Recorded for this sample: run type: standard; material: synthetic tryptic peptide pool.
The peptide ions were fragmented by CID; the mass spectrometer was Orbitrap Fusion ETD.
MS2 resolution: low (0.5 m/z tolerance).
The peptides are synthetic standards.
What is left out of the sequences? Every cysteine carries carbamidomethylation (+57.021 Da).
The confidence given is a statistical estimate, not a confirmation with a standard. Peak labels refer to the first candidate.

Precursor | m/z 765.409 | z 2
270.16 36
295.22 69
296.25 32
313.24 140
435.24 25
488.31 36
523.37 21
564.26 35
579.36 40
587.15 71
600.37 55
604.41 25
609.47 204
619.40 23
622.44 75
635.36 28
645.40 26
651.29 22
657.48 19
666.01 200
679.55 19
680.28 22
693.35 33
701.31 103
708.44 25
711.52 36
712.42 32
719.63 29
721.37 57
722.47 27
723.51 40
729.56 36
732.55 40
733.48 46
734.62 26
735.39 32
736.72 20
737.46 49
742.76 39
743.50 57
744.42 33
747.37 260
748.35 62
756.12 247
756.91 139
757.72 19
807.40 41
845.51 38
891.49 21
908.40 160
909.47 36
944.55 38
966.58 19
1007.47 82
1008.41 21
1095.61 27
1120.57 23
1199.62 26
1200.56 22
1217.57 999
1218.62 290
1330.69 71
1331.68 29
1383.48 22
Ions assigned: b3-H2O = 295.22 | b3 = 313.24 | y3 = 435.24 | b5 = 523.37 | y4 = 564.26 | b6-H2O = 604.41 | y10++ = 609.47 | b6 = 622.44 | y11++ = 666.01 | y5 = 693.35 | b7 = 723.51 | p-H2O++ = 756.12 | y6 = 807.40 | y7 = 908.40 | y7 isotope = 909.47 | b9 = 966.58 | y8 = 1007.47 | y8 isotope = 1008.41 | b10 = 1095.61 | y9 = 1120.57 | y10-H2O = 1199.62 | y10 = 1217.57 | y10 isotope = 1218.62 | y11 = 1330.69 | y11 isotope = 1331.68
Ranked matches: {"AKIPLVTNEECQK": "secure, 99%"}
Modified residues: only the fixed ones
Chemical formula: C65H112N18O22S
Monoisotopic mass: 1528.7919 Da
Neutral mass: 1528.803 Da